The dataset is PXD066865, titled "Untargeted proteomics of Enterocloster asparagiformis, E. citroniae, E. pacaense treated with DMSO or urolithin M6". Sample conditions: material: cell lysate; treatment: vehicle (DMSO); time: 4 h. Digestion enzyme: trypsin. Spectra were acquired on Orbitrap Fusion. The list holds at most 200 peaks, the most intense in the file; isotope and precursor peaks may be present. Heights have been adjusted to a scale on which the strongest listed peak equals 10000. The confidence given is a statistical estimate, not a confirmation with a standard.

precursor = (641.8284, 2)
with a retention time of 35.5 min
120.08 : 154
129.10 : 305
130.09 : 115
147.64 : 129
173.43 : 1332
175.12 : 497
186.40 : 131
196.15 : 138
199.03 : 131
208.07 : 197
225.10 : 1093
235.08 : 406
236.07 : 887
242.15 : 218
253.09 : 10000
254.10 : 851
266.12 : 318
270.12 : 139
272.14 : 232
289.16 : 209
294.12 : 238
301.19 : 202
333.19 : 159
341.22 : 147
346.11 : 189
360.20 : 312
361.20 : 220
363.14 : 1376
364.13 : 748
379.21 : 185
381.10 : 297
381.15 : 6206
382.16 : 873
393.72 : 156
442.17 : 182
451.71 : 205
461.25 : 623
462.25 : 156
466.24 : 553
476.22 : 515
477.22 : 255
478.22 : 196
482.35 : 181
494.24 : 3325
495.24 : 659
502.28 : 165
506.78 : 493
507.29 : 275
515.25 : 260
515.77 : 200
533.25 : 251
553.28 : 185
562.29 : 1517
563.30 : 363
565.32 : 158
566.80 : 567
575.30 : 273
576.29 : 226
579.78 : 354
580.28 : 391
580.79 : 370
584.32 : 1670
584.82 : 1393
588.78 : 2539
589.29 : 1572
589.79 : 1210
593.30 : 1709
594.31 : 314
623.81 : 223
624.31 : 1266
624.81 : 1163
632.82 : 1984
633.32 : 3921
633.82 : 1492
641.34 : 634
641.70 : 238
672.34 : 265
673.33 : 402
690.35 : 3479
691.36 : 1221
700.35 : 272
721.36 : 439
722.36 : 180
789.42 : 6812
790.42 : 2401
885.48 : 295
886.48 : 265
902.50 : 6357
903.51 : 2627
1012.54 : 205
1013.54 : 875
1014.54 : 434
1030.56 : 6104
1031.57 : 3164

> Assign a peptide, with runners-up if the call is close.
DHQIVQTTANR [firm]

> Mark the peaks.
y1	175.12
a2	225.10
b2-H2O	235.08
internal-QI	242.15
b2	253.09
b2 iso1	254.10
internal-HQ	266.12
y2-NH3	272.14
y2	289.16
y3	360.20
b3-H2O	363.14
b3-NH3	364.13
b3	381.15
b3 iso1	382.16
y4	461.25
y4 iso1	462.25
a4	466.24
b4-H2O	476.22
b4	494.24
b4 iso1	495.24
y9-H2O++	506.78
y5	562.29
y5 iso1	563.30
b5-H2O	575.30
y10++	584.32
y10++ iso1	584.82
b5	593.30
b5 iso1	594.31
p-H2O++	632.82
p-NH3++	633.32
p-NH3++ iso1	633.82
y6-H2O	672.34
y6-NH3	673.33
y6	690.35
y6 iso1	691.36
b6	721.36
b6 iso1	722.36
y7	789.42
y7 iso1	790.42
y8-NH3	885.48
y8-NH3 iso1	886.48
y8	902.50
y8 iso1	903.51
y9-NH3	1013.54
y9-NH3 iso1	1014.54
y9	1030.56
y9 iso1	1031.57

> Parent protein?
ATP-binding cassette domain-containing protein (ABID13_001778, A0A3E2VEN5, Enterocloster citroniae), residues 493 to 503 (not unique: other genes encoding it, 2).

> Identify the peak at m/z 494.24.
The signal at m/z 494.24 is annotated b4: the first 4 residues (DHQI), charge 1+.

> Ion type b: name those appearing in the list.
b2, b3, b4, b5 and b6.

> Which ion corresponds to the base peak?
The peak at m/z 253.09 is b2: the first 2 residues (DH), charge 1+.